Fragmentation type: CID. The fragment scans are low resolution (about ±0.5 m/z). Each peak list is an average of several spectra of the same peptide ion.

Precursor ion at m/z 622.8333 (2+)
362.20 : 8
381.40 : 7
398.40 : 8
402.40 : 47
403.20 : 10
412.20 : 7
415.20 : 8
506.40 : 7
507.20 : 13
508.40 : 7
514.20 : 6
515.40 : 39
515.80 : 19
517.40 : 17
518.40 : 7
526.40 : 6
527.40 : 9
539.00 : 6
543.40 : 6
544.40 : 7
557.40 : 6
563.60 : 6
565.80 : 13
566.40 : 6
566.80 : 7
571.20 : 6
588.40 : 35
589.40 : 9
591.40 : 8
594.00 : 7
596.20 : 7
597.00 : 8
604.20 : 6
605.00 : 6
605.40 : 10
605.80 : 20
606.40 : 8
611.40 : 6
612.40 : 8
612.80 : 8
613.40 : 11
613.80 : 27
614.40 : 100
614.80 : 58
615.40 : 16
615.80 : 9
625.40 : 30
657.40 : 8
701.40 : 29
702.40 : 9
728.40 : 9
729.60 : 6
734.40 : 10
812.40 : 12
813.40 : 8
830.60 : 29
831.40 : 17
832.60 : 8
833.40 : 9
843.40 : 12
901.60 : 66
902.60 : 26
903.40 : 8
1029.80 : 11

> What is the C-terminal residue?
Arginine, i.e. R.

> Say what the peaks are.
ion	m/z
y3 +LNR	402.40
y4 +D	517.40
y5 +A	588.40
y6 +I	701.40
y7 +E	830.60
y8 +A	901.60
y9 +K	1029.80
y9++	515.40
b5	544.40
b6 +I	657.40
b7 +A	728.40
b8 +D	843.40
b4-NH3	398.40
b5-H2O	526.40
b5-NH3	527.40
precursor-H2O++	613.80
precursor-NH3++	614.80
y3 M+1	403.20
y4 M+1	518.40
y5 M+1	589.40
y6 M+1	702.40
y7 M+1	831.40
y8 M+1	902.60

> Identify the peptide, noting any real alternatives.
NTKAEIADLNR
ID confidence: secure
Next best: none

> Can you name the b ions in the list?
b5, b6, b7 and b8.